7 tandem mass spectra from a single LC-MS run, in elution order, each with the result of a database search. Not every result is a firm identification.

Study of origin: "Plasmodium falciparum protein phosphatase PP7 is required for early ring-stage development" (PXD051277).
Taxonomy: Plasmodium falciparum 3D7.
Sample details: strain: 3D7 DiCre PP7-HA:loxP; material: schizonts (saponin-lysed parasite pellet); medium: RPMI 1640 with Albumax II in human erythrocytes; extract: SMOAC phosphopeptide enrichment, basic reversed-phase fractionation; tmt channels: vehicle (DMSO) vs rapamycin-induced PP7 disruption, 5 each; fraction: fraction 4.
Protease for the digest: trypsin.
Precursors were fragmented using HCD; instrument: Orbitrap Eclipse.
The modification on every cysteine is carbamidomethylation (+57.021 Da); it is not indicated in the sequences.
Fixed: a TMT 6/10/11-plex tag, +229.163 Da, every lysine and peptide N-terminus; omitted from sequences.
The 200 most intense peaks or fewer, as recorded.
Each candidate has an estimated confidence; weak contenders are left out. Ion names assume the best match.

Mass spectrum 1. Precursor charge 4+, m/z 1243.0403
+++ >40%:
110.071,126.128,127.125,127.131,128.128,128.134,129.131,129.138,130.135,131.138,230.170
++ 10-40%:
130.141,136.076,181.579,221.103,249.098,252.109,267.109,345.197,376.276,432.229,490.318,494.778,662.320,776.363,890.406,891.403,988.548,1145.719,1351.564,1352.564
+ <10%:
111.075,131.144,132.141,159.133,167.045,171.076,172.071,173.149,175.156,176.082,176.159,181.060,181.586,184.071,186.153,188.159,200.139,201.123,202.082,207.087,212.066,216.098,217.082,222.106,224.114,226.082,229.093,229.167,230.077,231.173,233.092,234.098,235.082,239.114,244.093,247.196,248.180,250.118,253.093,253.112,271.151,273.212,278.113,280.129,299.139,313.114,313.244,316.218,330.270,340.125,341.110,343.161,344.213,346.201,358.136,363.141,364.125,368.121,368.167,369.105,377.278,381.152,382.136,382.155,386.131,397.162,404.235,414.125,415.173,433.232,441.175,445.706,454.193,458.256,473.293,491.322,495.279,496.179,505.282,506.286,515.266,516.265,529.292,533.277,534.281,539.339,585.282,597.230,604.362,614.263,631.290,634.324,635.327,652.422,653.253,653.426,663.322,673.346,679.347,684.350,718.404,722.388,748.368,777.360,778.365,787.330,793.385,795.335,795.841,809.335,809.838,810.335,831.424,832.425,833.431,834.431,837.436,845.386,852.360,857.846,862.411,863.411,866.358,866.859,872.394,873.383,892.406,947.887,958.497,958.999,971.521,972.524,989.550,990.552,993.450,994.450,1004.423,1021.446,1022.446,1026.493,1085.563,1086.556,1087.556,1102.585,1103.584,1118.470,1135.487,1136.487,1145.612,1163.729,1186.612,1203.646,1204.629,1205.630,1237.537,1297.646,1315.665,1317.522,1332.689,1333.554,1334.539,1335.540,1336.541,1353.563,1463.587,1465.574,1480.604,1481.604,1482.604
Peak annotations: 110.07 -> immonium H; 111.08 -> immonium H isotope; 126.13 -> reporter; 127.13 -> reporter; 127.13 -> reporter; 128.13 -> reporter; 128.13 -> reporter; 129.13 -> reporter; 129.14 -> reporter; 130.14 -> reporter; 130.14 -> reporter; 131.14 -> reporter; 131.14 -> reporter; 132.14 -> reporter isotope; 136.08 -> immonium Y; 172.07 -> internal NG; 184.07 -> internal SN-H2O; 201.12 -> internal IS; 202.08 -> internal SN; 216.10 -> internal NT; 217.08 -> internal TD; 224.11 -> internal HN-CO; 226.08 -> internal EN-H2O; 229.09 -> internal NN; 230.08 -> internal ND; 230.17 -> whole tag; 231.17 -> whole tag isotope; 239.11 -> internal EH-CO; 244.09 -> internal EN; 249.10 -> internal EH-H2O; 250.12 -> internal NY-CO; 252.11 -> internal HN; 253.11 -> internal HN isotope; 267.11 -> internal EH; 271.15 -> internal NR; 278.11 -> internal NY; 340.13 -> internal ENN-H2O; 343.16 -> internal NDL; 345.20 -> b1; 346.20 -> b1 isotope; 358.14 -> internal ENN; 363.14 -> internal EHN-H2O; 364.13 -> internal DEH-H2O; 376.28 -> y1; 377.28 -> y1 isotope; 381.15 -> internal EHN; 382.14 -> internal DEH; 382.16 -> internal EHN isotope; 404.24 -> a2; 415.17 -> internal HNY; 432.23 -> b2; 433.23 -> b2 isotope; 473.29 -> y2-NH3; 490.32 -> y2; 491.32 -> y2 isotope; 494.78 -> y6++; 495.28 -> y6++ isotope; 496.18 -> internal DEHN; 505.28 -> a3; 506.29 -> a3 isotope; 515.27 -> b3-H2O; 516.27 -> b3-H2O isotope; 533.28 -> b3; 534.28 -> b3 isotope; 604.36 -> y3; 634.32 -> a4; 635.33 -> a4 isotope; 662.32 -> b4; 663.32 -> b4 isotope; 718.40 -> y4; 748.37 -> a5; 776.36 -> b5; 777.36 -> b5 isotope; 778.37 -> b5 2nd isotope; 809.34 -> b12++; 809.84 -> b12++ isotope; 810.34 -> b12++ 2nd isotope; 837.44 -> y12++; 857.85 -> b13-NH3++; 862.41 -> a6; 863.41 -> a6 isotope; 866.36 -> b13++; 866.86 -> b13++ isotope; 872.39 -> b6-H2O; 873.38 -> b6-NH3; 890.41 -> b6; 891.40 -> b6 isotope; 892.41 -> b6 2nd isotope; 947.89 -> b14++; 958.50 -> y14++; 959.00 -> y14++ isotope; 971.52 -> y6-NH3; 972.52 -> y6-NH3 isotope; 988.55 -> y6; 989.55 -> y6 isotope; 990.55 -> y6 2nd isotope; 993.45 -> a7; 994.45 -> a7 isotope; 1004.42 -> b7-NH3; 1021.45 -> b7; 1022.45 -> b7 isotope; 1086.56 -> y7-NH3; 1087.56 -> y7-NH3 isotope; 1103.58 -> y7; 1118.47 -> b8-NH3; 1135.49 -> b8; 1136.49 -> b8 isotope; 1186.61 -> y8-H2O; 1204.63 -> y8; 1205.63 -> y8 isotope; 1315.67 -> y9-NH3; 1332.69 -> y9; 1333.55 -> b10-H2O; 1334.54 -> b10-NH3; 1335.54 -> b10-NH3 isotope; 1336.54 -> b10-NH3 2nd isotope; 1351.56 -> b10; 1352.56 -> b10 isotope; 1353.56 -> b10 2nd isotope; 1463.59 -> b11-NH3; 1480.60 -> b11; 1481.60 -> b11 isotope; 1482.60 -> b11 2nd isotope
Plausible peptides:
* DSTENNMNTDEHNYY[+79.9663]NNGNISSNDLENNIQTN[+0.9840]NRNNNK via the M+1 peak - fairly high
PTMs: phosphorylation on Y15 and deamidation on N32
Cleavages seen: 23 of 37

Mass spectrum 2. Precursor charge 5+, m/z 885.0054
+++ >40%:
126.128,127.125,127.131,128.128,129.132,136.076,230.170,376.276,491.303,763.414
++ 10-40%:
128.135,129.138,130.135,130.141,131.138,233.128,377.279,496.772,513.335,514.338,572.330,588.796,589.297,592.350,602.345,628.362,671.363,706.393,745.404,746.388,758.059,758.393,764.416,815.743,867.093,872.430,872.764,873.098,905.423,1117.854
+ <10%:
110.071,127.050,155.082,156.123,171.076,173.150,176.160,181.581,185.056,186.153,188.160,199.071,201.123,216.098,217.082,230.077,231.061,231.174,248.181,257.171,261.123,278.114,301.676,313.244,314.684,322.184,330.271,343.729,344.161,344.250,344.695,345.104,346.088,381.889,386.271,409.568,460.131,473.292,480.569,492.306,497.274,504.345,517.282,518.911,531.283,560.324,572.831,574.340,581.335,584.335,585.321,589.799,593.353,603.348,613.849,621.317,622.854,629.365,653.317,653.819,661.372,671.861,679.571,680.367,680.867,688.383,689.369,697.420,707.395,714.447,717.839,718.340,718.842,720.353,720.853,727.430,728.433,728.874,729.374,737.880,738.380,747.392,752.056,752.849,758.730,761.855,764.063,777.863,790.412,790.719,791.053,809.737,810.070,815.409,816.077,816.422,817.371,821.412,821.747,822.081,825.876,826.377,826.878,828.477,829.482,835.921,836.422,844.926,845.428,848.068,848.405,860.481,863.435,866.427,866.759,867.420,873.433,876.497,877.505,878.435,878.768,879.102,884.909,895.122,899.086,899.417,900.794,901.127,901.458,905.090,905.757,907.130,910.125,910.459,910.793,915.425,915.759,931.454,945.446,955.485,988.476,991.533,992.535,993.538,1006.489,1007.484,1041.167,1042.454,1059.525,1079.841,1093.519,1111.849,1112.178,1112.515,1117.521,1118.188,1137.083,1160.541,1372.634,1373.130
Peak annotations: 110.07 -> immonium H; 126.13 -> reporter; 127.13 -> reporter; 127.13 -> reporter; 128.13 -> reporter; 128.14 -> reporter; 129.13 -> reporter; 129.14 -> reporter; 130.14 -> reporter; 130.14 -> reporter; 131.14 -> reporter; 136.08 -> immonium Y; 230.17 -> whole tag; 231.17 -> whole tag isotope; 257.17 -> y2++; 314.68 -> y3++; 376.28 -> y1; 377.28 -> y1 isotope; 386.27 -> b1; 496.77 -> b6++; 497.27 -> b6++ isotope; 513.34 -> y2; 514.34 -> y2 isotope; 531.28 -> b7-H3PO4++; 560.32 -> internal SKD; 584.34 -> b3-NH3; 588.80 -> b8-H3PO4++; 589.30 -> b8-H3PO4++ isotope; 589.80 -> b8-H3PO4++ 2nd isotope; 628.36 -> y3; 629.37 -> y3 isotope; 653.32 -> b9-H3PO4++; 653.82 -> b9-H3PO4++ isotope; 661.37 -> internal TSKD; 697.42 -> b4-NH3; 714.45 -> b4; 717.84 -> b10-H3PO4++; 718.34 -> b10-H3PO4++ isotope; 718.84 -> b10-H3PO4++ 2nd isotope; 727.43 -> y4; 728.43 -> y4 isotope; 825.88 -> b12-H3PO4++; 826.38 -> b12-H3PO4++ isotope; 826.88 -> b12-H3PO4++ 2nd isotope; 828.48 -> y5; 829.48 -> y5 isotope; 860.48 -> b5-NH3; 991.53 -> y6; 992.54 -> b6; 993.54 -> b6 isotope; 1006.49 -> y23+++
Plausible peptides:
* RTNIYDS[+79.9663]DEESESSEETSKDPYSSGPYTVDHK via the M+1 peak - fairly high
PTMs: phosphorylation on S7
Cleavages seen: 10 of 31

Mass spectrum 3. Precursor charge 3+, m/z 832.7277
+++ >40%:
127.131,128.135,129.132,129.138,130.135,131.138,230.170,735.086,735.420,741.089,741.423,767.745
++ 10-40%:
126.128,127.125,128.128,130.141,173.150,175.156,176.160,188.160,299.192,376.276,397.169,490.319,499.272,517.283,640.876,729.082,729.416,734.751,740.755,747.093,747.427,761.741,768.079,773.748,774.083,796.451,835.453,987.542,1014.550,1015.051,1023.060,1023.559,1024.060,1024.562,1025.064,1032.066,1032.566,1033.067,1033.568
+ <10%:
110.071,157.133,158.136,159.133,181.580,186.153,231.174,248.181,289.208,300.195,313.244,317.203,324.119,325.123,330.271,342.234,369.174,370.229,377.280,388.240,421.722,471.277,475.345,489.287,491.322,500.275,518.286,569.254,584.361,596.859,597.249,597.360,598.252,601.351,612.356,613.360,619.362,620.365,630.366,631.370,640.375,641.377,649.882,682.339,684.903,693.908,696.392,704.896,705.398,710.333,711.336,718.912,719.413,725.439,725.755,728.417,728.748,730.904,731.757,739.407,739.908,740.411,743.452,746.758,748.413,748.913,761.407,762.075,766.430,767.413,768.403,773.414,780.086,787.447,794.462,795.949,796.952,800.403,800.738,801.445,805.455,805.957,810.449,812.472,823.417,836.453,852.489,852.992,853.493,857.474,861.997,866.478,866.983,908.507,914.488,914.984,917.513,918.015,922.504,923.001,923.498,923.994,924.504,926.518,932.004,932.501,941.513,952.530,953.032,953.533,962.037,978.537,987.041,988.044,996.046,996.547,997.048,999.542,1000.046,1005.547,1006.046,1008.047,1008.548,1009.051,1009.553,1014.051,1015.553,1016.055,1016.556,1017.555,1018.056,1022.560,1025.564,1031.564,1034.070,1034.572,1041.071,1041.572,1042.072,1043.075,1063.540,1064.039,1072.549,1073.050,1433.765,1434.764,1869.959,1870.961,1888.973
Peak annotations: 126.13 -> reporter; 127.13 -> reporter; 127.13 -> reporter; 128.13 -> reporter; 128.14 -> reporter; 129.13 -> reporter; 129.14 -> reporter; 130.14 -> reporter; 130.14 -> reporter; 131.14 -> reporter; 230.17 -> whole tag; 231.17 -> whole tag isotope; 369.17 -> a1; 370.23 -> b2-H3PO4; 376.28 -> y1; 377.28 -> y1 isotope; 397.17 -> b1; 490.32 -> y2; 491.32 -> y2 isotope; 499.27 -> b3-H3PO4; 500.28 -> b3-H3PO4 isotope; 569.25 -> a3; 596.86 -> y6-H3PO4++; 597.25 -> b3; 597.36 -> y6-H3PO4++ isotope; 598.25 -> b3 isotope; 601.35 -> y3-H2O; 612.36 -> b4-H3PO4; 613.36 -> b4-H3PO4 isotope; 619.36 -> y3; 620.37 -> y3 isotope; 640.38 -> y7-H3PO4++; 640.88 -> y7-H3PO4++ isotope; 641.38 -> y7-H3PO4++ 2nd isotope; 682.34 -> a4; 704.90 -> y8-H3PO4++; 705.40 -> y8-H3PO4++ isotope; 710.33 -> b4; 711.34 -> b4 isotope; 725.44 -> b5-H3PO4; 748.41 -> y4-H2O; 766.43 -> y4; 823.42 -> b5; 835.45 -> y5-H3PO4; 836.45 -> y5-H3PO4 isotope
Plausible peptides:
* S[+79.9663]AEILS[+79.9663]ESKS[+79.9663]FENK - fairly high
PTMs: phosphorylation on S1, phosphorylation on S6 and phosphorylation on S10
Cleavages seen: 8 of 13

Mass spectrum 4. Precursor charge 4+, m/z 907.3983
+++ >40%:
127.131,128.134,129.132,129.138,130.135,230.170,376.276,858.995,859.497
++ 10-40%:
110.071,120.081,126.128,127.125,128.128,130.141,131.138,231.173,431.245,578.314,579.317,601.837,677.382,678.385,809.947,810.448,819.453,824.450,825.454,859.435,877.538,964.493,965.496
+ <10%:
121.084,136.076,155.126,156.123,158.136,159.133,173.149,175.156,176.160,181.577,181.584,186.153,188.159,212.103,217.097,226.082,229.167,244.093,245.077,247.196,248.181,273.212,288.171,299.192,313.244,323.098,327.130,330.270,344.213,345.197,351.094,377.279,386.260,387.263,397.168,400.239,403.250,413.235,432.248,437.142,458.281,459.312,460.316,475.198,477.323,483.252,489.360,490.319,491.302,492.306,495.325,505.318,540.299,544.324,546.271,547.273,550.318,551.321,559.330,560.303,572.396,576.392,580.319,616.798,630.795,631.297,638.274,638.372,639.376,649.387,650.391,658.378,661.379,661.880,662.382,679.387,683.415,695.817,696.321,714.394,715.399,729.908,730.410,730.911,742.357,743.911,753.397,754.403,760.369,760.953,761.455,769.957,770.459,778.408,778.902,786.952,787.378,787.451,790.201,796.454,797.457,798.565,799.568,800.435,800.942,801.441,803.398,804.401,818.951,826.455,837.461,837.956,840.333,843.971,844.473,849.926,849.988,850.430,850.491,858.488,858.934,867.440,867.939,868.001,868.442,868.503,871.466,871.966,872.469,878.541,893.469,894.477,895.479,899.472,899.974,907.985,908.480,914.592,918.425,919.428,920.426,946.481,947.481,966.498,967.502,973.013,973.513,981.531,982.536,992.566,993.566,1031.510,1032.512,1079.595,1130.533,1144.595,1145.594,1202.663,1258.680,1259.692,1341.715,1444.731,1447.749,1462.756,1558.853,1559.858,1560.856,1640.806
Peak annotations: 110.07 -> immonium H; 120.08 -> immonium F; 121.08 -> immonium F isotope; 126.13 -> reporter; 127.13 -> reporter; 127.13 -> reporter; 128.13 -> reporter; 128.13 -> reporter; 129.13 -> reporter; 129.14 -> reporter; 130.14 -> reporter; 130.14 -> reporter; 131.14 -> reporter; 230.17 -> whole tag; 231.17 -> whole tag isotope; 327.13 -> internal PND; 344.21 -> b1; 376.28 -> y1; 377.28 -> y1 isotope; 403.25 -> a2; 413.24 -> b2-H2O; 431.25 -> b2; 432.25 -> b2 isotope; 491.30 -> y2; 492.31 -> y2 isotope; 550.32 -> a3; 551.32 -> a3 isotope; 560.30 -> b3-H2O; 578.31 -> b3; 579.32 -> b3 isotope; 580.32 -> b3 2nd isotope; 638.37 -> y3; 639.38 -> y3 isotope; 649.39 -> a4; 650.39 -> a4 isotope; 661.38 -> y7++; 661.88 -> y7++ isotope; 662.38 -> y7++ 2nd isotope; 677.38 -> b4; 678.39 -> b4 isotope; 679.39 -> b4 2nd isotope; 729.91 -> y8++; 753.40 -> y4; 754.40 -> y4 isotope; 796.45 -> a5; 797.46 -> a5 isotope; 824.45 -> b5; 825.45 -> b5 isotope; 826.46 -> b5 2nd isotope; 867.44 -> y5; 893.47 -> b6-H3PO4; 894.48 -> b6-H3PO4 isotope; 895.48 -> b6-H3PO4 2nd isotope; 899.47 -> y11-NH3++; 899.97 -> y11-NH3++ isotope; 946.48 -> y6-H2O; 947.48 -> y6-H2O isotope; 964.49 -> y6; 965.50 -> y6 isotope; 966.50 -> y6 2nd isotope; 967.50 -> y6 3rd isotope
Plausible peptides:
* NSFVFS[+79.9663]S[+79.9663]S[+79.9663]DNEEENLHKPNDFDK - fairly high
PTMs: phosphorylation on S6, phosphorylation on S7 and phosphorylation on S8
Cleavages seen: 13 of 22

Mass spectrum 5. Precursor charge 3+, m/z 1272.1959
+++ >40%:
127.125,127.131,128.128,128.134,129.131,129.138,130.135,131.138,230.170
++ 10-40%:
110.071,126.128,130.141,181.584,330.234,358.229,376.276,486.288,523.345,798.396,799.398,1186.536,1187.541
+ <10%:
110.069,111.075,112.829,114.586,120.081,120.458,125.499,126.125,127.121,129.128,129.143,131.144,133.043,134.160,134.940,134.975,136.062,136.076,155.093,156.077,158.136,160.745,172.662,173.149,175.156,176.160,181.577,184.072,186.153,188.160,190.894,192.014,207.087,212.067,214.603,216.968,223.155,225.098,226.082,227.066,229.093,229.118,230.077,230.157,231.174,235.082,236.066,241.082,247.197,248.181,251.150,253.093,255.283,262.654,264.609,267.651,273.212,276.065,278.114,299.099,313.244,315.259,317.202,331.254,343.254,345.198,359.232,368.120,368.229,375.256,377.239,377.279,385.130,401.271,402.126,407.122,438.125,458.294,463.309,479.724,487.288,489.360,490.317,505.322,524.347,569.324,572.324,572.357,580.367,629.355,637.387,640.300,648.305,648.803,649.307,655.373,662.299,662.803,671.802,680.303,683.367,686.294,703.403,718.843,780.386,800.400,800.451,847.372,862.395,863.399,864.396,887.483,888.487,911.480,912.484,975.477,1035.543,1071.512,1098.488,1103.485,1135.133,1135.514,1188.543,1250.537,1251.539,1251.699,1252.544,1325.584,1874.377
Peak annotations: 110.07 -> immonium H; 111.08 -> immonium H isotope; 120.08 -> immonium F; 126.13 -> reporter; 126.13 -> reporter; 127.12 -> reporter; 127.13 -> reporter; 127.13 -> reporter; 128.13 -> reporter; 128.13 -> reporter; 129.13 -> reporter; 129.13 -> reporter; 129.14 -> reporter; 129.14 -> reporter; 130.14 -> reporter; 130.14 -> reporter; 131.14 -> reporter; 131.14 -> reporter; 133.04 -> immonium C(cam); 136.08 -> immonium Y; 230.17 -> whole tag; 231.17 -> whole tag isotope; 330.23 -> a1; 358.23 -> b1; 359.23 -> b1 isotope; 376.28 -> y1; 377.28 -> y1 isotope; 458.29 -> a2; 486.29 -> b2; 487.29 -> b2 isotope; 523.35 -> y2; 524.35 -> y2 isotope; 569.32 -> b3-CH4SO; 637.39 -> y3; 683.37 -> b4-CH4SO; 798.40 -> b5-CH4SO; 799.40 -> b5-CH4SO isotope; 800.40 -> b5-CH4SO 2nd isotope; 800.45 -> y4; 862.40 -> b5; 863.40 -> b5 isotope; 864.40 -> b5 2nd isotope; 887.48 -> y5; 888.49 -> y5 isotope; 911.48 -> b6-CH4SO; 912.48 -> b6-CH4SO isotope; 975.48 -> b6; 1071.51 -> b7-CH4SO; 1135.51 -> b7; 1186.54 -> b8-CH4SO; 1187.54 -> b8-CH4SO isotope; 1188.54 -> b8-CH4SO 2nd isotope; 1250.54 -> b8; 1251.54 -> b8 isotope; 1252.54 -> b8 2nd isotope
Plausible peptides:
* QQM[+15.9949]NDICDHINS[+79.9663]DS[+79.9663]FIEDNNMSYNFK via the M+1 peak - medium
* QQM[+15.9949]NDICDHINSDS[+79.9663]FIEDNNMS[+79.9663]YNFK via the M+1 peak - very low
* QQM[+15.9949]NDICDHINS[+79.9663]DSFIEDNNMS[+79.9663]YNFK via the M+1 peak - very low

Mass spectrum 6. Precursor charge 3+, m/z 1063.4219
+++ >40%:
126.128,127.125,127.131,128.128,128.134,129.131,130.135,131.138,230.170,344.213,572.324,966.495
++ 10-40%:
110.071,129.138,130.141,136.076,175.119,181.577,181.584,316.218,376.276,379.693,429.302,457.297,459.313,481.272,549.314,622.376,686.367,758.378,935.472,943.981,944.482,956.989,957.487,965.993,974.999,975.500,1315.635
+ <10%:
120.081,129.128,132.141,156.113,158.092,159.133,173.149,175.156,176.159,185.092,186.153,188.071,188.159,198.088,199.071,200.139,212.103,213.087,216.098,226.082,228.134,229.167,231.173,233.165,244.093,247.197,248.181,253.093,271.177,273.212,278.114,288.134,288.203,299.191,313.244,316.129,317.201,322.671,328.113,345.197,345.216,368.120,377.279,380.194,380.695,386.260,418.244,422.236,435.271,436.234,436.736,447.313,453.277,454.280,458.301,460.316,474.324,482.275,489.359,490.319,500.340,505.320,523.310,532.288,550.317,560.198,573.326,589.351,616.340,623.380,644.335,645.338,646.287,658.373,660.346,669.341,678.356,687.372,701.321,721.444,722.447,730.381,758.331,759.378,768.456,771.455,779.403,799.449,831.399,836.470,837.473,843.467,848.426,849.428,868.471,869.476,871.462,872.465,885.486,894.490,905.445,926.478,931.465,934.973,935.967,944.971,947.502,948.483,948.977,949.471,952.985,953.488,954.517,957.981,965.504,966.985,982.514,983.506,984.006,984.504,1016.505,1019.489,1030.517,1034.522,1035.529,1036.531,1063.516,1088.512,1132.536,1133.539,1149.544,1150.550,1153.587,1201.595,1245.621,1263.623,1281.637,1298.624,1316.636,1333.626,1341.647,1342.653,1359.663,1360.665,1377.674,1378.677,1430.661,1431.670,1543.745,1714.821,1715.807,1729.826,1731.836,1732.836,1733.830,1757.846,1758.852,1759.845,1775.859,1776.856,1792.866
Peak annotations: 110.07 -> immonium H; 126.13 -> reporter; 127.13 -> reporter; 127.13 -> reporter; 128.13 -> reporter; 128.13 -> reporter; 129.13 -> reporter; 129.13 -> reporter; 129.14 -> reporter; 130.14 -> reporter; 130.14 -> reporter; 131.14 -> reporter; 132.14 -> reporter isotope; 136.08 -> immonium Y; 230.17 -> whole tag; 231.17 -> whole tag isotope; 316.22 -> a1; 322.67 -> b3++; 344.21 -> b1; 345.22 -> b1 isotope; 376.28 -> y1; 377.28 -> y1 isotope; 379.69 -> b4++; 380.19 -> b4++ isotope; 380.70 -> b4++ 2nd isotope; 436.23 -> b5++; 436.74 -> b5++ isotope; 453.28 -> a2; 454.28 -> a2 isotope; 459.31 -> y2-CH4SO; 460.32 -> y2-CH4SO isotope; 481.27 -> b2; 482.28 -> b2 isotope; 523.31 -> y2; 616.34 -> a3; 622.38 -> y3-CH4SO; 623.38 -> y3-CH4SO isotope; 644.34 -> b3; 645.34 -> b3 isotope; 686.37 -> y3; 687.37 -> y3 isotope; 721.44 -> y4-CH4SO; 722.45 -> y4-CH4SO isotope; 730.38 -> a4; 758.38 -> b4; 759.38 -> b4 isotope; 836.47 -> y5-CH4SO; 837.47 -> y5-CH4SO isotope; 843.47 -> a5; 871.46 -> b5; 872.47 -> b5 isotope; 1034.52 -> b6; 1035.53 -> b6 isotope; 1036.53 -> b6 2nd isotope; 1149.54 -> b7
Plausible peptides:
* NHYNLYDS[+79.9663]NS[+79.9663]MTSY[+79.9663]EDVYM[+15.9949]K - very low
* NHYNLYDS[+79.9663]NSMTS[+79.9663]Y[+79.9663]EDVYM[+15.9949]K - very low
* NHYNLYDS[+79.9663]NSMT[+79.9663]SY[+79.9663]EDVYM[+15.9949]K - very low
* NHYNLYDS[+79.9663]NS[+79.9663]MTS[+79.9663]YEDVYM[+15.9949]K - very low

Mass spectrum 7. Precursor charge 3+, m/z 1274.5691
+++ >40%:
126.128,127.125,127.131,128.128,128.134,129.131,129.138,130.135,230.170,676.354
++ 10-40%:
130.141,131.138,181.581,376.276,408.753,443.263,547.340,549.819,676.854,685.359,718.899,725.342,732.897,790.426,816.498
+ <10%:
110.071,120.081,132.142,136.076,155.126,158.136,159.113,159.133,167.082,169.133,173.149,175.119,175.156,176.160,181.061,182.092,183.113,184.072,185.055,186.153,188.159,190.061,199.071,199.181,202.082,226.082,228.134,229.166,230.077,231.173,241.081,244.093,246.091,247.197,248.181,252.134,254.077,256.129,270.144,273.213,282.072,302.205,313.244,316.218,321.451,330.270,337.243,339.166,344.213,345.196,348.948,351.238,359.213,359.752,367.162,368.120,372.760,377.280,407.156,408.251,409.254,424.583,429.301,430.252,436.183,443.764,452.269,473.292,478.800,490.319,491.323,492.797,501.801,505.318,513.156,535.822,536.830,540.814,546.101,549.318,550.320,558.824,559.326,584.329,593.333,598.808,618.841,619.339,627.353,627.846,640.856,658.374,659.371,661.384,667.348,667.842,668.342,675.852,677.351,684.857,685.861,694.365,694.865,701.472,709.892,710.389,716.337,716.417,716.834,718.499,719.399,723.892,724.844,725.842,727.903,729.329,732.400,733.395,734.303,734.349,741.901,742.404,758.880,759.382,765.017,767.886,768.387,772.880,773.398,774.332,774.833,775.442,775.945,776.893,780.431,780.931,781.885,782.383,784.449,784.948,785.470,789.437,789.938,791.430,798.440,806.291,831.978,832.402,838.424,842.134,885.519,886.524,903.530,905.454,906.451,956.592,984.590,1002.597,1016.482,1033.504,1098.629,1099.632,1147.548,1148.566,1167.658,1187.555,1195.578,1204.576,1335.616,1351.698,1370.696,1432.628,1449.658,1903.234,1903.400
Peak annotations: 126.13 -> reporter; 127.13 -> reporter; 127.13 -> reporter; 128.13 -> reporter; 128.13 -> reporter; 129.13 -> reporter; 129.14 -> reporter; 130.14 -> reporter; 130.14 -> reporter; 131.14 -> reporter; 132.14 -> reporter isotope; 230.17 -> whole tag; 231.17 -> whole tag isotope; 316.22 -> a1; 344.21 -> b1; 351.24 -> b2++; 368.12 -> internal IS[+79.9663]S; 376.28 -> y1; 377.28 -> y1 isotope; 408.75 -> b3++; 409.25 -> b3++ isotope; 443.26 -> b4-H3PO4++; 443.76 -> b4-H3PO4++ isotope; 473.29 -> y2-NH3; 490.32 -> y2; 491.32 -> y2 isotope; 492.80 -> b5-H3PO4++; 547.34 -> y3; 549.82 -> b6-H3PO4++; 550.32 -> b6-H3PO4++ isotope; 593.33 -> b7-H3PO4++; 598.81 -> b6++; 658.37 -> y4-H2O; 701.47 -> b2; 734.35 -> b9-H3PO4++; 773.40 -> y5-NH3; 774.33 -> b9-H2O++; 774.83 -> b9-H2O++ isotope; 790.43 -> y5; 791.43 -> y5 isotope; 816.50 -> b3; 885.52 -> b4-H3PO4; 886.52 -> b4-H3PO4 isotope; 905.45 -> y6; 906.45 -> y6 isotope; 984.59 -> b5-H3PO4; 1016.48 -> y7-NH3; 1033.50 -> y7; 1098.63 -> b6-H3PO4; 1099.63 -> b6-H3PO4 isotope; 1147.55 -> y8; 1187.56 -> y9-NH3; 1204.58 -> y9; 1335.62 -> y10; 1432.63 -> b8-H2O; 1449.66 -> y11
Plausible peptides:
* NKDS[+79.9663]VNSS[+79.9663]DIIIS[+79.9663]SVDNMGNQDNEGNK - very low
* NKDS[+79.9663]VNSS[+79.9663]DIIISS[+79.9663]VDNMGNQDNEGNK - very low
* NKDS[+79.9663]VNSSDIIIS[+79.9663]S[+79.9663]VDNMGNQDNEGNK - very low